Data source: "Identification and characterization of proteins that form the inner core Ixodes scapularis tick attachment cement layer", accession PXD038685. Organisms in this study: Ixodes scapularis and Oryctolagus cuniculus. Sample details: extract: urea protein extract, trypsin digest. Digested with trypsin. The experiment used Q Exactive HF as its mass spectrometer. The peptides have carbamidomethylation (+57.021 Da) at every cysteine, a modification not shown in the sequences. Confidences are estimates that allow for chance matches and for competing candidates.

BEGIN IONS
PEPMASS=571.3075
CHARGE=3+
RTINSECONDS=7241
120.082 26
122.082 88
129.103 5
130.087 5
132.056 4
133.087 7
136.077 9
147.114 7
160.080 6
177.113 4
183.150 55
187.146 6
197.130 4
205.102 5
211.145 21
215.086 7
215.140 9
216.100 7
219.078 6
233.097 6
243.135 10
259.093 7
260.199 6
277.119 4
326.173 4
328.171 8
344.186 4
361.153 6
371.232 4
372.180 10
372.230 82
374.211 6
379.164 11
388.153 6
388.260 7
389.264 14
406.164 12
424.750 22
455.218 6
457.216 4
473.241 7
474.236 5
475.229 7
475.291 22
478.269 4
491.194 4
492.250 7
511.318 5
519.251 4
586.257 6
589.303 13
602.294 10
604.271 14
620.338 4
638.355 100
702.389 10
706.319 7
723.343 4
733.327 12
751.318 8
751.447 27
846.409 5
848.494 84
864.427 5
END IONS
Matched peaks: y1 +K (147.11), y2 +I (260.20), y3 +Q (388.26), y4 +S (475.29), y5 +Y (638.36), y6 +I (751.45), y7 +P (848.49), y7++ (424.75), b2 +MT (233.10), b4 +LE (475.23), b5 +E (604.27), b7 +FL (864.43), y1-H2O (129.10), y1-NH3 (130.09), y3-NH3 (371.23), y5-H2O (620.34), b2-H2O (215.09), b3-H2O (328.17), b4-H2O (457.22), b5-H2O (586.26), b6-H2O (733.33), b7-H2O (846.41), a2 (205.10), int(LP-CO) (183.15), int(TL-CO) (187.15), int(TL-H2O) (197.13), int(LP) (211.15), int(TL) (215.14), int(SQ) (216.10), int(LE) (243.14), int(EE) (259.09), int(EF) (277.12), int(TLE-H2O) (326.17), int(TLE) (344.19), int(YSQ-H2O) (361.15), int(LEE) (372.18), int(PIY) (374.21), int(YSQ) (379.16), int(EEF-H2O) (388.15), int(EEF) (406.16), int(IYSQ) (492.25), int(LEEF) (519.25), int(PIYSQ) (589.30), int(PIYSQI) (702.39), imm. F (120.08), imm. Y (136.08)
Likeliest peptide: MTLEEFLPIYSQIK
Reliability: almost certain, 99%
Other possibilities: none found
PTMs: none | Chemical formula: C80H126N16O23S | Calculated monoisotopic mass: 1710.8902 Da | Mass error: +6.1 ppm | Matched intensity: 70% | Neutral mass: 1710.901 Da | Order taken from the database: M1-T2, L3-E4, F6-L7